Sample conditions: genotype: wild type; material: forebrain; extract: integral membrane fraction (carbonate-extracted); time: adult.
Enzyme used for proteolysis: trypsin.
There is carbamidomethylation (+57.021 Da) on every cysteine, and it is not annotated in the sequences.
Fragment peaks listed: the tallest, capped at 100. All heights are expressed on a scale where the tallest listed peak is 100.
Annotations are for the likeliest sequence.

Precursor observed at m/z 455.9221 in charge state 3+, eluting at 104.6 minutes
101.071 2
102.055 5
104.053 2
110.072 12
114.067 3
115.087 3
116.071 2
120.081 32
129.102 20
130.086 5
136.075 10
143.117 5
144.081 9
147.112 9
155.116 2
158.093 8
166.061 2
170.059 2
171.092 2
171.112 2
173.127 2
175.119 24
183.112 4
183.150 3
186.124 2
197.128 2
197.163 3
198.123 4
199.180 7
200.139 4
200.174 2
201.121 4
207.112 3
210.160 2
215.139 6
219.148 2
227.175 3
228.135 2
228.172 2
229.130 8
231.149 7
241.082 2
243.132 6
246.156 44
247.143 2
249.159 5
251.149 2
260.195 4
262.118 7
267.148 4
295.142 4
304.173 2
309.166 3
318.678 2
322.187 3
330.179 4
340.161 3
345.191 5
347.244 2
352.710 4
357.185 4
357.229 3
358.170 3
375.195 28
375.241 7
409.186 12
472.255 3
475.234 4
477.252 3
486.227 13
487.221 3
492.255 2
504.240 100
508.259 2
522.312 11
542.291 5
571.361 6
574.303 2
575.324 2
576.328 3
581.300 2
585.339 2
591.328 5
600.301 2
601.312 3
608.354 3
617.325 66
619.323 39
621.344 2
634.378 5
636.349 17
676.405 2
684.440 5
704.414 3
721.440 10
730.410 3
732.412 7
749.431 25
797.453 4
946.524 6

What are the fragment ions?
175.12 [y1]; 246.16 [y2]; 375.20 [y3]; 504.24 [y4]; 617.33 [y5]; 309.17 [y5(2+)]; 730.41 [y6]; 228.17 [b2]; 375.24 [b3]; 522.31 [b4]; 636.35 [b5]; 318.68 [b5(2+)]; 749.43 [b6]; 158.09 [y1-NH3]; 229.13 [y2-NH3]; 357.19 [y3-H2O]; 358.17 [y3-NH3]; 486.23 [y4-H2O]; 600.30 [y5-NH3]; 210.16 [b2-H2O]; 357.23 [b3-H2O]; 732.41 [b6-NH3]; 200.17 [a2]; 347.24 [a3]; 608.35 [a5]; 721.44 [a6]; 199.18 [internal IL-CO]; 200.14 [internal NI-CO]; 215.14 [internal LE-CO]; 219.15 [internal VF-CO]; 227.18 [internal IL]; 228.14 [internal NI]; 243.13 [internal LE]; 247.14 [internal VF]; 262.12 [internal FN]; 267.15 [internal FF-CO]; 295.14 [internal FF]; 409.19 [internal FFN]; 102.06 [imm. E]; 120.08 [imm. F]

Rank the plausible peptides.
KVFFNILEEAR (99%)